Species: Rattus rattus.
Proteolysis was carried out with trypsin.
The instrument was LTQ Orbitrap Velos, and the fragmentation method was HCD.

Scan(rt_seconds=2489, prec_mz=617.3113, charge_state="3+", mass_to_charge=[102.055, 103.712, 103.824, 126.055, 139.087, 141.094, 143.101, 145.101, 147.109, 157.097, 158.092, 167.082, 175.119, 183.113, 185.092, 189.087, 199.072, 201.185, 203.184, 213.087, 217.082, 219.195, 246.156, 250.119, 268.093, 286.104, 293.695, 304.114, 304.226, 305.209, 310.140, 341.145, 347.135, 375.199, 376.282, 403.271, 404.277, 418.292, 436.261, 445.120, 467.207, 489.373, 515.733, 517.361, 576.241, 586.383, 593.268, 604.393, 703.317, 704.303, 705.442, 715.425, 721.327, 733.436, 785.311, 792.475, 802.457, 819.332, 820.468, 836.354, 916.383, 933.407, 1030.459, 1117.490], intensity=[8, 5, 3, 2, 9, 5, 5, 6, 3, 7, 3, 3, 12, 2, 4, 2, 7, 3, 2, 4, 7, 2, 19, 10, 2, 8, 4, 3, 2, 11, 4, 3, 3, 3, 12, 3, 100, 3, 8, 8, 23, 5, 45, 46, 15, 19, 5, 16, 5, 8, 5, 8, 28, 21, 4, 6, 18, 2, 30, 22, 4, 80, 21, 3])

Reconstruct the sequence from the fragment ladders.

For the precursor at m/z 617.3113 in charge state 3+, the neutral mass is 1848.912 Da.

In the y series, reading runs from the C-terminus and begins at water plus a proton (19.018):
y1 175.119: +156.101 = R
y2 246.156: +71.037 = A
y3 375.199: +129.043 = E
y 593.268: +218.069 = a mass that would fit A + M(+15.99), or M + S
y 721.327: +128.059 = Q
y 836.354: +115.027 = D
y 933.407: +97.053 = P
y 1030.459: +97.052 = P
y 1117.490: +87.031 = S
How far from the last y ion to MH+? 732.43 = a gap, left open

In the b series, reading runs from the N-terminus and begins at a proton (1.007):
b1 404.277: +403.270 = V with the terminal +304.21
b2 517.361: +113.084 = L/I
b3 604.393: +87.032 = S
b4 733.436: +129.043 = E
b5 820.468: +87.032 = S

That gives (+304.21)-VLSESPPDQ(218.069 Da)EAR; these steps do not settle the rest. Leu and Ile weigh the same, so both are written L.

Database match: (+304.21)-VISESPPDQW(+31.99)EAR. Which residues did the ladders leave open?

Gap 218.069 -> W(+31.99) (218.069)
The whole peptide comes to 1848.916 Da, against 1848.912 measured.

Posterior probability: 90%
Peak labels: {"y1": 175.119, "y2": 246.156, "y3": 375.199, "y4": 593.268, "y5": 721.327, "y6": 836.354, "y7": 933.407, "y7 2+": 467.207, "y8": 1030.459, "y8 2+": 515.733, "y9": 1117.490, "b1": 404.277, "b2": 517.361, "b3": 604.393, "b4": 733.436, "b5": 820.468, "y1-NH3": 158.092, "y4-NH3": 576.241, "y5-H2O": 703.317, "y5-NH3": 704.303, "y6-NH3": 819.332, "y7-NH3": 916.383, "b3-H2O": 586.383, "b4-H2O": 715.425, "b5-H2O": 802.457, "a1": 376.282, "a2": 489.373, "a4": 705.442, "a5": 792.475, "internal-SP-CO": 157.097, "internal-SP-H2O": 167.082, "internal-SP": 185.092, "internal-SE-CO": 189.087, "internal-SE-H2O": 199.072, "internal-PD": 213.087, "internal-SE": 217.082, "internal-SES-H2O": 286.104, "internal-SES": 304.114, "internal-PPD": 310.140, "internal-PDQ": 341.145, "internal-QW(+31.99)": 347.135, "internal-PPDQW(+31.99)E": 785.311, "Imm-E": 102.055, "intact tag": 305.209}